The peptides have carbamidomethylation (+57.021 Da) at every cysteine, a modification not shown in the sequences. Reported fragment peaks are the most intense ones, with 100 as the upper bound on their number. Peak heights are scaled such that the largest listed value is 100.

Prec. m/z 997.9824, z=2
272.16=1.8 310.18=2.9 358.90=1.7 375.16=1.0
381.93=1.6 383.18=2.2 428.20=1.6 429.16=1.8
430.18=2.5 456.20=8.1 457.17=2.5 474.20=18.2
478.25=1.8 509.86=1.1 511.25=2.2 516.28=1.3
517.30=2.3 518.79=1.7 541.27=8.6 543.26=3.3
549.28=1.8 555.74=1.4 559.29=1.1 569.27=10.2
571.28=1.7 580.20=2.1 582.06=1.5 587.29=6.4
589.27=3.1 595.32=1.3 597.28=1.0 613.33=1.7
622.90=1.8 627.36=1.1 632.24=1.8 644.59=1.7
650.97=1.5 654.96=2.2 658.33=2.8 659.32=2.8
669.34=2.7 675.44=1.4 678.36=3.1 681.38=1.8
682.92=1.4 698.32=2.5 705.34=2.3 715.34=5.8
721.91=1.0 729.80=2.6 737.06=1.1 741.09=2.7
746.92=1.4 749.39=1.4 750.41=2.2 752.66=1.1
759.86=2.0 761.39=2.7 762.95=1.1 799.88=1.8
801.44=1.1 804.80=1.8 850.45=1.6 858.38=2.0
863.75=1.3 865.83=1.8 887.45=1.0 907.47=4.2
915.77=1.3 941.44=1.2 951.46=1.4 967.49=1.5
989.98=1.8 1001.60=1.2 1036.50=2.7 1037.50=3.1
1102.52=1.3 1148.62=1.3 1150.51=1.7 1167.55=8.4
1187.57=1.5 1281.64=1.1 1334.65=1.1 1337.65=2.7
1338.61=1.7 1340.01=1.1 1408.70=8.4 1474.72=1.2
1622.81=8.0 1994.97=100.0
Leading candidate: [Gln->pyro-Glu]-QFNTIAGLMEGTARPDYK
Reliability: very high
Modified residues: cyclisation to pyroglutamate on the N-terminus
Elemental formula: C88H135N23O28S
Calculated mass: 1993.9568 Da
Intensity explained: 64%
Backbone bonds with an ion: 12 of 17
Measured neutral mass: 1993.950 Da
Peaks accounted for: 310.18 (y2), 456.20 (b4-H2O), 457.17 (b4-NH3), 474.20 (b4), 559.29 (a5), 569.27 (b5-H2O), 587.29 (b5), 658.33 (b6), 669.34 (y12(2+)), 678.36 (y5), 698.32 (b7-NH3), 715.34 (b7), 749.39 (y6), 761.39 (y14(2+)), 850.45 (y7), 907.47 (y8), 1036.50 (y9), 1037.50 (y9 13C), 1150.51 (y10-NH3), 1167.55 (y10), 1337.65 (y12), 1408.70 (y13), 1622.81 (y15), 1994.97 (p)

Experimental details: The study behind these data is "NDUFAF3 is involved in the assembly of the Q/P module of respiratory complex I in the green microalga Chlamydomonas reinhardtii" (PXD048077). Sampled organism(s): Chlamydomonas reinhardtii. Experimental condition: material: purified mitochondria; extract: immunoprecipitation eluate. Peptides were produced with trypsin as the protease. The spectra were recorded on Q Exactive.